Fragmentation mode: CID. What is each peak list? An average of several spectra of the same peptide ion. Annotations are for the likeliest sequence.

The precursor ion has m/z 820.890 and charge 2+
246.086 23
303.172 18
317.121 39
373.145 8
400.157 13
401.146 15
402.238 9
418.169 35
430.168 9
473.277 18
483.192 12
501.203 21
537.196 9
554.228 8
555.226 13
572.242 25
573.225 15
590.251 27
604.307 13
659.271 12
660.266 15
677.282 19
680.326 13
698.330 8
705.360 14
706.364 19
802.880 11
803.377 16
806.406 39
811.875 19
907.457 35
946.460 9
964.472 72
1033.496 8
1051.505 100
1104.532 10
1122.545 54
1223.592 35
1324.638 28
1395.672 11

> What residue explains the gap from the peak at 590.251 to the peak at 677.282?
The residue matching the gap of 87.031 is serine (S), residue mass 87.032.

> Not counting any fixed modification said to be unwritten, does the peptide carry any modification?
Negative.

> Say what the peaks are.
303.17 (y3 +AGR), 402.24 (y4 +V), 473.28 (y5 +A), 604.31 (y6 +M), 705.36 (y7 +T), 806.41 (y8 +T), 907.46 (y9 +T), 964.47 (y10 +G), 1051.51 (y11 +S), 1122.55 (y12 +A), 1223.59 (y13 +T), 1324.64 (y14 +T), 1395.67 (y15 +A), 698.33 (y15 2+), 246.09 (b2 +NM), 317.12 (b3 +A), 418.17 (b4 +T), 590.25 (b6 +TA), 677.28 (b7 +S), 946.46 (y10-H2O), 1033.50 (y11-H2O), 1104.53 (y12-H2O), 400.16 (b4-H2O), 401.15 (b4-NH3), 501.20 (b5-H2O), 572.24 (b6-H2O), 573.23 (b6-NH3), 659.27 (b7-H2O), 660.27 (b7-NH3), 811.88 (p-H2O 2+)

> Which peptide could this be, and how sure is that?
1. NMATTASGTTTMAVAGR | 0.99

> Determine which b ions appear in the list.
b2, b3, b4, b6 and b7.

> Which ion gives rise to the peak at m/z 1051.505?
The m/z 1051.505 peak is y11, meaning the last 11 residues (SGTTTMAVAGR), charge 1+.